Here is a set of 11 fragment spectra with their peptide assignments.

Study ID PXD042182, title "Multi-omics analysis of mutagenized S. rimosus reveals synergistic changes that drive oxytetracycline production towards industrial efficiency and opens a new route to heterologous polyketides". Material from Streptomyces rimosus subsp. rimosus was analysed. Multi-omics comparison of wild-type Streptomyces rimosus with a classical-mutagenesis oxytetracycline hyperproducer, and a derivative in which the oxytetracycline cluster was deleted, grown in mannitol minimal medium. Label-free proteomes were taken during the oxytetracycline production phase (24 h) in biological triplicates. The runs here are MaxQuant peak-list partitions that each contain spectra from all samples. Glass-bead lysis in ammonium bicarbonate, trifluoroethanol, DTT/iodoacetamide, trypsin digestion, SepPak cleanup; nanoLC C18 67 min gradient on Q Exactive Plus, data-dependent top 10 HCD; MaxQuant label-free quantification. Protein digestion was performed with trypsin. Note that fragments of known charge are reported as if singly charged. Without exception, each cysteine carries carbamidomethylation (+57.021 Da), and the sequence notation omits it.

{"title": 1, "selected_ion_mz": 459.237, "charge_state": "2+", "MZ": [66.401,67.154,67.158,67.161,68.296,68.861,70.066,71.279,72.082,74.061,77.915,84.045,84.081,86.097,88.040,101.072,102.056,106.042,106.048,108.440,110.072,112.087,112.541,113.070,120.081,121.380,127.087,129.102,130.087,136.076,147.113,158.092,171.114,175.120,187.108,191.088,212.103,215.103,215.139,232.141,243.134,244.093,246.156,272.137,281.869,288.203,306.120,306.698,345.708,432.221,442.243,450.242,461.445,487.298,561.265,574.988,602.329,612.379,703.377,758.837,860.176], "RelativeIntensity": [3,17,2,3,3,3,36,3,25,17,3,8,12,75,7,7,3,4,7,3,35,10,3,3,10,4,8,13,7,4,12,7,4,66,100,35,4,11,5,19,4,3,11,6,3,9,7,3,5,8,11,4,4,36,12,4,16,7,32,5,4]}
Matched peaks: 187.108 is a2, 86.097 is immonium L/I, 175.120 is y1, 487.298 is y5, 703.377 is y7, 72.082 is immonium V, 74.061 is immonium T, 602.329 is y6, 215.103 is b2, 246.156 is y2, 112.087 is immonium R-NH3, 158.092 is y1-NH3, 88.040 is a1, 244.093 is int(DGA)
Putative peptide: DVTDGALAR, 0.95

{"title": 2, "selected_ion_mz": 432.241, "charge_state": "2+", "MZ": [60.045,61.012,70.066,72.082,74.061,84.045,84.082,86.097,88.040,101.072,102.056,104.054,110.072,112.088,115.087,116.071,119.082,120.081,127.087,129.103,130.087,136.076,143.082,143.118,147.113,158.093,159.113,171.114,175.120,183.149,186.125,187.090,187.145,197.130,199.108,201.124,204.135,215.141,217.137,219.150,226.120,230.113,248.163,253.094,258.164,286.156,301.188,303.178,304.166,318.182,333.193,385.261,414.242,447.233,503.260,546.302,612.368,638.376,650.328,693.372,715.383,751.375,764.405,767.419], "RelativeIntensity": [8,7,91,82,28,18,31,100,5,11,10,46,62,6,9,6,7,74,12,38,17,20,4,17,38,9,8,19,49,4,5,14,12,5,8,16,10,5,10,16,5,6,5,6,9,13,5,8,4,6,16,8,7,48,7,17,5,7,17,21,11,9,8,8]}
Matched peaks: 72.082 is immonium V, 120.081 is immonium F, 175.120 is y1, 447.233 is y5, 693.372 is y7, 171.114 is b2, 546.302 is y6, 143.118 is a2, 333.193 is y3, 158.093 is y1-NH3, 764.405 is y8, 60.045 is immonium S, 112.088 is immonium R-NH3, 318.182 is b3, 304.166 is int(FVG)
Putative peptide: VAFVGGASR, 0.99

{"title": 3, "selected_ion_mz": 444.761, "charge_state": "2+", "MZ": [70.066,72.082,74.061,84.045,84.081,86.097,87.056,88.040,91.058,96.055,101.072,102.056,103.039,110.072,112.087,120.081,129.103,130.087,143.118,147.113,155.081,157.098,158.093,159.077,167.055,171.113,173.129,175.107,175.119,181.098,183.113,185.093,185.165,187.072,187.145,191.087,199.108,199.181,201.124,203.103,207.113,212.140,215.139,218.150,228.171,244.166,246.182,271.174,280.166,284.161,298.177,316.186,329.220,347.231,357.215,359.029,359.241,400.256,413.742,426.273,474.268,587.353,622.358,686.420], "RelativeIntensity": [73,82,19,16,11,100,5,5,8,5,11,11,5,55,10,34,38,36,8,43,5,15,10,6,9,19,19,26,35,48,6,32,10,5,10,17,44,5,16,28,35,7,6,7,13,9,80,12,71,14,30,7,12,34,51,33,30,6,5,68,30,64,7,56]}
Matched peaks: 86.097 is immonium L/I, 72.082 is immonium V, 587.353 is y5, 686.420 is y6, 175.119 is y1, 185.093 is b2-H2O, 359.241 is y3, 474.268 is y4, 203.103 is b2, 175.107 is a2, 74.061 is a1, 284.161 is b3-H2O, 271.174 is y2-NH3, 158.093 is y1-NH3, 112.087 is immonium R-NH3, 88.040 is immonium D
Putative peptide: TTVLDALR, 0.99

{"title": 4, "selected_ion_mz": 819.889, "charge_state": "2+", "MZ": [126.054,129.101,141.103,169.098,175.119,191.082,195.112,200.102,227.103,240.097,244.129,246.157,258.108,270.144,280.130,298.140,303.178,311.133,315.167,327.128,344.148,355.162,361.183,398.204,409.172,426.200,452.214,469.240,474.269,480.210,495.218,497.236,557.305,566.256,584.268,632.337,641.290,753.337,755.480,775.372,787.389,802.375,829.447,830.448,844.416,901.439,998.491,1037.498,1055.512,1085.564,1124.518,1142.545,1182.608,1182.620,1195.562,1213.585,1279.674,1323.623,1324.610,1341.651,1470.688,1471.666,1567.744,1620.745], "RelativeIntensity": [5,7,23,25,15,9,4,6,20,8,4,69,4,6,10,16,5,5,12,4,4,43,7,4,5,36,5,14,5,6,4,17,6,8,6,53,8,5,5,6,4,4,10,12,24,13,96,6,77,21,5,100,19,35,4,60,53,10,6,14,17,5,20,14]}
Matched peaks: 1142.545 is y12, 998.491 is y10, 1055.512 is y11, 246.157 is y2, 1213.585 is y13, 632.337 is y6, 355.162 is int(PEQ), 426.200 is b4, 169.098 is b2, 844.416 is y8, 141.103 is a2, 1567.744 is y16, 227.103 is int(PE), 497.236 is b5, 1470.688 is y15, 298.140 is b3, 175.119 is y1, 1341.651 is y14, 469.240 is a5, 901.439 is y9, 1323.623 is y14-H2O, 280.130 is b3-H2O, 566.256 is b6-H2O, 641.290 is b7, 240.097 is int(EQ-H2O), 361.183 is y3, 1037.498 is y11-H2O, 480.210 is b5-NH3, 1324.610 is y14-NH3, 557.305 is y5-H2O, 270.144 is a3, 584.268 is b6, 775.372 is y16-H2O^2, 200.102 is int(QA), 474.269 is y4, 409.172 is b4-NH3, 1195.562 is y13-H2O, 327.128 is int(GPDG), 258.108 is int(EQ), 398.204 is a4
Putative peptide: APEQASGPGPDGTLDAR, 0.99

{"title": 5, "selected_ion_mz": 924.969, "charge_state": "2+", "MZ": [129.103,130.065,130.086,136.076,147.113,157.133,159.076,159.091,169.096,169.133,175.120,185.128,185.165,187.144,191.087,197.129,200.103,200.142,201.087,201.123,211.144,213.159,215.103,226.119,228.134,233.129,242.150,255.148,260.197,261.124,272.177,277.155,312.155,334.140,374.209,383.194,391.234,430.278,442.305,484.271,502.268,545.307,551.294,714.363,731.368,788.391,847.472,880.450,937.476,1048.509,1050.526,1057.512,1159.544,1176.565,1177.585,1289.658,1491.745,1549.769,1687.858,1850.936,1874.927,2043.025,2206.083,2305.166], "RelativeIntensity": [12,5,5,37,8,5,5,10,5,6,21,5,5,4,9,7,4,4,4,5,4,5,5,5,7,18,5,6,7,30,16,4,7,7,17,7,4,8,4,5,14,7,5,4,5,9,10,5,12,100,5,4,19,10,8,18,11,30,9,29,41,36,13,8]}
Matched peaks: 1048.509 is y10, 136.076 is immonium Y, 1549.769 is y14, 175.120 is y1, 1159.544 is y11-NH3, 1289.658 is y12, 374.209 is int(LPY), 272.177 is a2, 502.268 is int(PYLQ), 1176.565 is y11, 159.091 is immonium W, 788.391 is y8, 430.278 is y4, 545.307 is y5, 731.368 is y7
Putative peptide: WLPYLQPYGADDALAR, 0.99

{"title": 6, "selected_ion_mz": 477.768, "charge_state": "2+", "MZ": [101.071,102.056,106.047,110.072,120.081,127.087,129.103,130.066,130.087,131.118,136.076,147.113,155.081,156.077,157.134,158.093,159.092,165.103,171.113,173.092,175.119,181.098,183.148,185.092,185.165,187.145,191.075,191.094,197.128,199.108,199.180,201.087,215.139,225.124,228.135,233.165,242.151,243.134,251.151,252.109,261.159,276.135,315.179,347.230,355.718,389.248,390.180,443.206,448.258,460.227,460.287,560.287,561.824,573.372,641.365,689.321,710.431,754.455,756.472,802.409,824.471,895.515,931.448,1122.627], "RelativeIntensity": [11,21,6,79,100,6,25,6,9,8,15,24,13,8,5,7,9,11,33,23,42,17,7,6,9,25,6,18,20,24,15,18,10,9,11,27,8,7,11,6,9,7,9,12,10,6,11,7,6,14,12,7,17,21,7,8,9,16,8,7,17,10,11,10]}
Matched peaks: 120.081 is immonium F, 129.103 is y1-H2O, 147.113 is y1, 173.092 is a2, 102.056 is immonium E, 201.087 is b2, 754.455 is y6, 347.230 is y3, 130.087 is y1-NH3, 641.365 is y5
Putative peptide: AEIFFSLK, 0.95

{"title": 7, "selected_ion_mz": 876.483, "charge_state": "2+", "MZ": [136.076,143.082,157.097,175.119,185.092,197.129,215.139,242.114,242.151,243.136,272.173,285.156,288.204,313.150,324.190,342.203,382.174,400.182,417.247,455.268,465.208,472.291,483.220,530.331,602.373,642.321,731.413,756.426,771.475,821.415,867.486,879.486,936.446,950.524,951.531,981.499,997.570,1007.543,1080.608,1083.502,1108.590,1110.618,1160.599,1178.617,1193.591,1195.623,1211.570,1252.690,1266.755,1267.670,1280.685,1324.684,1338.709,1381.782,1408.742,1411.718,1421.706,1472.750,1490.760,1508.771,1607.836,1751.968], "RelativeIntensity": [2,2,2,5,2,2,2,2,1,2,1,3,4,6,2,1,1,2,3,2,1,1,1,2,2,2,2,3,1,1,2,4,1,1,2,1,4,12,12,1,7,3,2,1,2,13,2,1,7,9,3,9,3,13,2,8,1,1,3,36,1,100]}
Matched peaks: 1751.968 is precursor, 1381.782 is y12, 1266.755 is y11, 175.119 is y1, 997.570 is y9, 288.204 is y2, 1280.685 is b12, 642.321 is b6, 867.486 is precursor-H2O^2, 771.475 is y7, 981.499 is b9, 472.291 is y4, 1252.690 is a12
Putative peptide: LAADDRLPELSVPSLR, 0.90

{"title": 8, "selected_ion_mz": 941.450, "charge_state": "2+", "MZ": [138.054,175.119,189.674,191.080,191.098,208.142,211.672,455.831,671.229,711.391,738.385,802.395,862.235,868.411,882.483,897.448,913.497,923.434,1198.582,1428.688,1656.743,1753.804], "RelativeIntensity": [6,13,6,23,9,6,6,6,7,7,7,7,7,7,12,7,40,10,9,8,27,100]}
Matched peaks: 1753.804 is y16, 1656.743 is y15, 175.119 is y1, 882.483 is y8, 1198.582 is y11, 868.411 is y16-H2O^2, 208.142 is b2-H2O
Putative peptide: KPPMDDAMNPEGQKPAR, 0.90

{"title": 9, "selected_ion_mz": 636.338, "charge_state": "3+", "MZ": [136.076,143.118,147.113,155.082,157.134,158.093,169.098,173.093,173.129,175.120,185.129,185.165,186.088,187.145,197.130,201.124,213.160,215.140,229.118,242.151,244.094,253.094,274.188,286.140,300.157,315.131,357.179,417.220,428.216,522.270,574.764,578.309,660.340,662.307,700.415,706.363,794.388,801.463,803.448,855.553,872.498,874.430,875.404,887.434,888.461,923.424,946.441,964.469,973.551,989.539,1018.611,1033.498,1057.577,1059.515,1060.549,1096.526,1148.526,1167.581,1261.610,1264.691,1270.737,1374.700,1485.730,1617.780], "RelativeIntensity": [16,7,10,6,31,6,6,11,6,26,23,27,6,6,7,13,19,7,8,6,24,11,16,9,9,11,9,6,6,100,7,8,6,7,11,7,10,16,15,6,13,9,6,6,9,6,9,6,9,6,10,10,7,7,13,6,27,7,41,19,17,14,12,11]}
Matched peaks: 522.270 is b4, 175.120 is y1, 803.448 is b7, 201.124 is a2, 1033.498 is y10, 794.388 is b15-NH3^2, 888.461 is y17-H2O^2, 229.118 is b2, 158.093 is y1-NH3
Putative peptide: LDHRALPAPDFGARSAGR, 0.90

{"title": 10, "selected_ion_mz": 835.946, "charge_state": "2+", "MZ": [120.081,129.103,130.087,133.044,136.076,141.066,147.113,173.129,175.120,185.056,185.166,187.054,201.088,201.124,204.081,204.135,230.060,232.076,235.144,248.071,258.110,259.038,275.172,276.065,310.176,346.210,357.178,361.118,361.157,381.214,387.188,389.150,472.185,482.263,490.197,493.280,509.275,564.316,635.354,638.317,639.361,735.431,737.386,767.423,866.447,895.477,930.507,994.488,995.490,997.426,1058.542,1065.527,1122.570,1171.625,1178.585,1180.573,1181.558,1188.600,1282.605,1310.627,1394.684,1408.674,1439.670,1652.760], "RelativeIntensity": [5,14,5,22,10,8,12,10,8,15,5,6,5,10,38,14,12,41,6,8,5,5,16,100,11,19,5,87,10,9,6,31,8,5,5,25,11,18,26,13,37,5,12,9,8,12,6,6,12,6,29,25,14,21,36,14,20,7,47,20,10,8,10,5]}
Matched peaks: 639.361 is y6, 1058.542 is y9, 1171.625 is y10, 895.477 is y8, 136.076 is immonium Y, 201.124 is b2, 173.129 is a2, 767.423 is y7, 175.120 is y1, 387.188 is b4, 482.263 is b5-H2O
Putative peptide: TVEGILYQQPPAAQR, 0.90

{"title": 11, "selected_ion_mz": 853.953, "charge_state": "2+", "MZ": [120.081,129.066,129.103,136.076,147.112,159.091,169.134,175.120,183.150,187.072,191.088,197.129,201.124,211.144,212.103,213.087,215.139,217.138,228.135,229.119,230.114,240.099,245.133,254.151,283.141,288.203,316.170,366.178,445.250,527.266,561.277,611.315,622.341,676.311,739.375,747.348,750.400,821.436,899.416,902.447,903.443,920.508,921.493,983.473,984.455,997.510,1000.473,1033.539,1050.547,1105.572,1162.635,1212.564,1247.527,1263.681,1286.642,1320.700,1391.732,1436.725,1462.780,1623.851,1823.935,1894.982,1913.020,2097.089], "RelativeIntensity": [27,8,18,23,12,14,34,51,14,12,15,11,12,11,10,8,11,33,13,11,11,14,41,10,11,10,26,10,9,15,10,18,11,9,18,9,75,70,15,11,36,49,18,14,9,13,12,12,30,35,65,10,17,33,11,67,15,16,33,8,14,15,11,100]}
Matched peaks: 750.400 is y6, 821.436 is y7, 1320.700 is y12, 1162.635 is y10, 175.120 is y1, 920.508 is y8, 245.133 is b2, 217.138 is a2, 1263.681 is y11, 1462.780 is y14, 316.170 is b3, 136.076 is immonium Y, 1391.732 is y13, 527.266 is b6-H2O, 183.150 is int(PL-CO), 201.124 is int(EV-CO), 215.139 is int(TI), 197.129 is int(TI-H2O), 211.144 is int(PL), 229.119 is int(EV), 230.114 is int(AGT), 212.103 is int(AGT-H2O), 445.250 is int(PLAY), 129.066 is int(AG)
Putative peptide: LMAAGTIEVAPLAYMR, 0.99